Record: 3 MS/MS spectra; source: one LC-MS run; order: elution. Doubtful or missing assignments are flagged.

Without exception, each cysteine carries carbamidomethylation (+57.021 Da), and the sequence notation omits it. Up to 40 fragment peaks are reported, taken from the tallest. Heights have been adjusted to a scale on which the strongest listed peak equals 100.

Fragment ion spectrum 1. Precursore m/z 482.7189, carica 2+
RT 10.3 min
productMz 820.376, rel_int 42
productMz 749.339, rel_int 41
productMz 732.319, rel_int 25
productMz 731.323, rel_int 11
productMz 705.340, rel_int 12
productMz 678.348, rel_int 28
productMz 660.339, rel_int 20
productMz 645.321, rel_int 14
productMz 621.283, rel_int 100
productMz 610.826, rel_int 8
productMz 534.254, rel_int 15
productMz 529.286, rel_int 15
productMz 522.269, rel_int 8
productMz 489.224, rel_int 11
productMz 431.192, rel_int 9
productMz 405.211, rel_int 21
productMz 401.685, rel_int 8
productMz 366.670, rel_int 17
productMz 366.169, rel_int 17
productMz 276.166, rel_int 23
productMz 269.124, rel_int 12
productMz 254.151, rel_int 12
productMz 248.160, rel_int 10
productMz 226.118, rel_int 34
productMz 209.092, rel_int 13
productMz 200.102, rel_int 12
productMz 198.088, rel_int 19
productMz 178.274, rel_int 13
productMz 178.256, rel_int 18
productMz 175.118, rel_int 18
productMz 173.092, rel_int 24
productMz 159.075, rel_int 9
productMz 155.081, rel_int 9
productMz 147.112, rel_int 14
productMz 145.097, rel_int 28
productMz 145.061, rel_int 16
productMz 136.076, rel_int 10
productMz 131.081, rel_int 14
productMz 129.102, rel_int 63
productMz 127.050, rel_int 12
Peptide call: (carb)-TAQSEETR
Est. probability: 0.90
Formula: C36H61N13O18
Theoretical neutral mass: 963.4258 Da
Matched intensity: 47%
Bond coverage: 7 of 7
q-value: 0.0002
Annotated peaks: y1+ at 175.12; y2+ at 276.17; y3+ at 405.21; y4+ at 534.25; y5+ at 621.28; y6+ at 749.34; y7+ at 820.38; b1+ at 145.06; b4+ at 431.19; y6-H2O+ at 731.32; y6-NH3+ at 732.32; y6-H2O++ at 366.17; y7-H2O++ at 401.69; b2-H2O+ at 198.09; internal AQ at 200.10

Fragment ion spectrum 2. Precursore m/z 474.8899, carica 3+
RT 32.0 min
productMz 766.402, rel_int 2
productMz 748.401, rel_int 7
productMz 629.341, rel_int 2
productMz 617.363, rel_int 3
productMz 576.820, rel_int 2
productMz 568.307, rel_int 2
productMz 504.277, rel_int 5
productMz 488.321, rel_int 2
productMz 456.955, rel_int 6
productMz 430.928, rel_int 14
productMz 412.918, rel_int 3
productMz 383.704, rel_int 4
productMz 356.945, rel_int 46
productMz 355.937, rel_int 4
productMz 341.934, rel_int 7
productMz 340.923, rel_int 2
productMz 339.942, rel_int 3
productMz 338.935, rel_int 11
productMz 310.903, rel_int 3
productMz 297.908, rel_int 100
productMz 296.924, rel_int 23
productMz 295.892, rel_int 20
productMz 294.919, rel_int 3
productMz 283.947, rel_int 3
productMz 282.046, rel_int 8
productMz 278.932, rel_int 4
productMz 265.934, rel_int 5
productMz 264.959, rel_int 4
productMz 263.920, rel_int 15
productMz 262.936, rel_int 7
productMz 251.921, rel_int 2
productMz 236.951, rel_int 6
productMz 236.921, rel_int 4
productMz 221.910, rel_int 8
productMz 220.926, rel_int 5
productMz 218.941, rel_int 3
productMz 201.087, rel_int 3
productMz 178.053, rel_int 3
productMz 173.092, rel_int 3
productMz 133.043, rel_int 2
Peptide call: QQMLENQM(ox)EVR isolated at M+1
Est. probability: 0.30
Other possibilities: QQM(ox)LENQMEVR isolated at M+1 (prob. 0.10)
The doubt is over which residue is modified.
Annotated peaks under the best match: -

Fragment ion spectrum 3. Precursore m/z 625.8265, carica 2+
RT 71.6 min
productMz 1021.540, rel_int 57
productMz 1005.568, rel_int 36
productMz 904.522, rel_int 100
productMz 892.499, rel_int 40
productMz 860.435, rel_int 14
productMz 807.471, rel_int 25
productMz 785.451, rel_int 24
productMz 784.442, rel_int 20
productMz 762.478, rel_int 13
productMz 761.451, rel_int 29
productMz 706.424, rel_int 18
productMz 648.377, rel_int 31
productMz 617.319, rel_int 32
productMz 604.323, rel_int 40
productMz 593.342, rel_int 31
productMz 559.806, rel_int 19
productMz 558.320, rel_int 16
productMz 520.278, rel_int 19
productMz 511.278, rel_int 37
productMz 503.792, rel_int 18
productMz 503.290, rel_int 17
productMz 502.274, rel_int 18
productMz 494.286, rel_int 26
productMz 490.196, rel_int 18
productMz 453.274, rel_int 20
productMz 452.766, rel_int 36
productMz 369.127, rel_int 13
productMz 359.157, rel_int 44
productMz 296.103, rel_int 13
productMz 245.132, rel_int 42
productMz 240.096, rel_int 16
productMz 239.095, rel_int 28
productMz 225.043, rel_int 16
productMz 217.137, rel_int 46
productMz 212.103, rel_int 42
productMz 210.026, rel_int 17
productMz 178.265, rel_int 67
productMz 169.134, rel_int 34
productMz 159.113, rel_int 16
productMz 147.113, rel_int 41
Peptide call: (carb)-SVEMLKEMIK
Est. probability: 0.90
Formula: C53H95N13O17S2
Theoretical neutral mass: 1249.6410 Da
Matched intensity: 34%
Bond coverage: 6 of 9
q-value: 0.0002
Annotated peaks: y1+ at 147.11; y4+ at 520.28; y5+ at 648.38; y6+ at 761.45; y7+ at 892.50; y8+ at 1021.54; y8++ at 511.28; b3+ at 359.16; b4+ at 490.20; y4-H2O+ at 502.27; b2-H2O+ at 212.10; p-NH3++ at 617.32

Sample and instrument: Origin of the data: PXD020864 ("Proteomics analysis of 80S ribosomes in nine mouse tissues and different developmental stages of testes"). Sample: Mus musculus. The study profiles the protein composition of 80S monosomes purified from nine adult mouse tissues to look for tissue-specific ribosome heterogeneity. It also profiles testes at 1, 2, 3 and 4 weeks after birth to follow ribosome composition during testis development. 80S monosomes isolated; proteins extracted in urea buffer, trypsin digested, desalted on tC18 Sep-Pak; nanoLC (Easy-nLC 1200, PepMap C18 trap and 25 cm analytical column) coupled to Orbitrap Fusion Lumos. Sample conditions: material: brain; time: adult; extract: 80S ribosome (monosome) proteins. The protease here was trypsin. Spectra were recorded on Orbitrap Fusion Lumos using HCD fragmentation.